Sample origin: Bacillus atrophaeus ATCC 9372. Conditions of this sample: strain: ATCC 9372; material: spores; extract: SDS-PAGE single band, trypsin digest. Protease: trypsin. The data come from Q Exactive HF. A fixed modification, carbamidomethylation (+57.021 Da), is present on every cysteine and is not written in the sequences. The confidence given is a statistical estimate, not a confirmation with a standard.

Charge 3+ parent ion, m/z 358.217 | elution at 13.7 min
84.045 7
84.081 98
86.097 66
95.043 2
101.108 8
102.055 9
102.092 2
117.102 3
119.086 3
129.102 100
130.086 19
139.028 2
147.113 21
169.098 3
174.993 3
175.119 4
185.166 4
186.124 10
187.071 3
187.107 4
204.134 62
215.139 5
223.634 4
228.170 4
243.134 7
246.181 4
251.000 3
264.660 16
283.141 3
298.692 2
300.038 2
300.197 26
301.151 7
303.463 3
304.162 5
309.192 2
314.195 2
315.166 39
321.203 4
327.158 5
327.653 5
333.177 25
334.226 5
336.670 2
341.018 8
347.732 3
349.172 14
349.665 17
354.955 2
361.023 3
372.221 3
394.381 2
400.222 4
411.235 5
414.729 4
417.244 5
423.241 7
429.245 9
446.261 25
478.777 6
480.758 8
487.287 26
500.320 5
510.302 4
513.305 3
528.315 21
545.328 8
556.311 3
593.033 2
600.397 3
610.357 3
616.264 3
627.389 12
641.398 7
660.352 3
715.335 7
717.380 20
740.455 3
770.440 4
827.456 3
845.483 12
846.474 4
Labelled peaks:
y1	147.113
y2	204.134
y3	333.177
y4	446.261
y4 2+	223.634
y5	545.328
y6	660.352
y7	717.380
y8 2+	423.241
y9 2+	487.287
b2	228.170
b5	528.315
b5 2+	264.660
b6	627.389
b6 2+	314.195
y1-H2O	129.102
y1-NH3	130.086
y2-H2O	186.124
y2-NH3	187.107
y3-H2O	315.166
y8-H2O	827.456
y8-NH3 2+	414.729
y9-NH3 2+	478.777
b5-H2O	510.302
b6-NH3	610.357
a5	500.320
int EG	187.071
int LE-CO	215.139
int LE	243.134
int KGD	301.151
int KGDV	400.222
int KKGD	429.245
imm. E-H2O	84.045
imm. K-NH3	84.081
imm. L/I	86.097
imm. K	101.108
imm. E	102.055
Possible identities:
1. VKKGDVLEGK - very high
Modified residues: none
Chemical formula: C47H85N13O15
Explained intensity: 76%
Bonds covered: 9 of 9
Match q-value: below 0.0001
Protein's organism: Bacillus atrophaeus
Stretches of unproven order: none